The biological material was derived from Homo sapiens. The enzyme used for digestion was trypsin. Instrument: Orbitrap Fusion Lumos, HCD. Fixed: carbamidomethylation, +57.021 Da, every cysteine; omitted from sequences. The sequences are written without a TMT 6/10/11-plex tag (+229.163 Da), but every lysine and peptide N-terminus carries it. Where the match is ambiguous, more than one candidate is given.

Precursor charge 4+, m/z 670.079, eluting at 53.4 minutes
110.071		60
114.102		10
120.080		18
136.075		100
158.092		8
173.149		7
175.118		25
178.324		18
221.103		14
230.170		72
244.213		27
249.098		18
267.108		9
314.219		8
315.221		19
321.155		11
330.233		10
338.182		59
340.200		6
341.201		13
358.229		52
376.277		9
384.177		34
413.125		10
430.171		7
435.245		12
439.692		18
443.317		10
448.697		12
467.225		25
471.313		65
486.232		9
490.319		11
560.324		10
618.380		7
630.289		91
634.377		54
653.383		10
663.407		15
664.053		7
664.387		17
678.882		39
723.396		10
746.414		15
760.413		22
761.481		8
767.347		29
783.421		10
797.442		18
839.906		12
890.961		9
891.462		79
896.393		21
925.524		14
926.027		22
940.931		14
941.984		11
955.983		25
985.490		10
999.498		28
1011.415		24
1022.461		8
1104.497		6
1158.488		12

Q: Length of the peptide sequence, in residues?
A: The peptide is 16 residues long.

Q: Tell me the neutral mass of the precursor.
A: The neutral mass is 2676.287 Da, from (m/z − 1.00728) × 4.

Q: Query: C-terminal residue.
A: That is arginine (R).

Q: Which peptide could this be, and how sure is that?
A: QIYYSDKYFDEHYEYR
Confidence: 99%

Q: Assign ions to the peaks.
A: 175.118 y1 +R; 338.182 y2 +Y; 467.225 y3 +E; 630.289 y4 +Y; 767.347 y5 +H; 384.177 y5^2; 896.393 y6 +E; 448.697 y6^2; 1011.415 y7 +D; 1158.488 y8 +F; 839.906 y10^2 +KY; 940.931 y12^2 +SD; 1022.461 y13^2 +Y; 358.229 b1 +Q; 471.313 b2 +I; 634.377 b3 +Y; 797.442 b4 +Y; 999.498 b6 +SD; 678.882 b7^2 +K; 760.413 b8^2 +Y; 891.462 b10^2 +FD; 955.983 b11^2 +E; 158.092 y1-17; 321.155 y2-17; 439.692 y6-18^2; 330.233 a1; 443.317 a2; 249.098 int. EH-18; 267.108 int. EH; 430.171 int. EHY; 560.324 int. SDK; 783.421 int. DKYF; 110.071 immonium H; 120.080 immonium F; 136.075 immonium Y; 230.170 tag ion

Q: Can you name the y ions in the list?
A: y1, y2, y3, y4, y5, y6, y7, y8, y10, y12 and y13.

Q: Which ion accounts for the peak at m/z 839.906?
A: You are looking at y10^2 at m/z 839.906, which corresponds to the last 10 residues (KYFDEHYEYR), charge 2+.

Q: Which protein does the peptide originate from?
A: Cyclin-dependent kinases regulatory subunit 2 (CKS2, P33552), residues 5 to 20.